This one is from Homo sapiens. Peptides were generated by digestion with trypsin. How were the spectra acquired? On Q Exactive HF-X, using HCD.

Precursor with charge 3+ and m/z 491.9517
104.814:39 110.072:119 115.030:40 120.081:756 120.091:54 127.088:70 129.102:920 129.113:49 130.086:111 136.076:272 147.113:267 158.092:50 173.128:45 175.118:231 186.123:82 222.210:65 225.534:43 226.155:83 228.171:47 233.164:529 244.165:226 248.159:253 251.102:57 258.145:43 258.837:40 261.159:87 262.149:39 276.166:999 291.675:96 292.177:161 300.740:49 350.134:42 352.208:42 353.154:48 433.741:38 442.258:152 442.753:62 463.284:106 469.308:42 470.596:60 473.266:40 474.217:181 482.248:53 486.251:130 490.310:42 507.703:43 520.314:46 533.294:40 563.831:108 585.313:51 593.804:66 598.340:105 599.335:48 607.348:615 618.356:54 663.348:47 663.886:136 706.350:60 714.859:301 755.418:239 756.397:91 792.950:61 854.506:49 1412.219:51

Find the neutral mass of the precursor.
Multiplying (m/z − 1.00728) by 3 gives a neutral mass of 1472.833 Da.

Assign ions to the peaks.
147.113 is y1, 244.165 is y2, 469.308 is y4, 854.506 is y7, 520.314 is y9++, 563.831 is y10++, 607.348 is y11++, 663.886 is y12++, 261.159 is b2, 129.102 is y1-H2O, 130.086 is y1-NH3, 226.155 is y2-H2O, 598.340 is y11-H2O++, 233.164 is a2, 120.081 is Imm-F

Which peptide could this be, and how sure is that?
FLSSGKEQKPKPK
Confidence: secure, 99%
Lower-ranked matches: -

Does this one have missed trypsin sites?
The count is 1, after K6.

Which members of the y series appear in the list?
y1, y2, y4, y7, y9, y10, y11 and y12.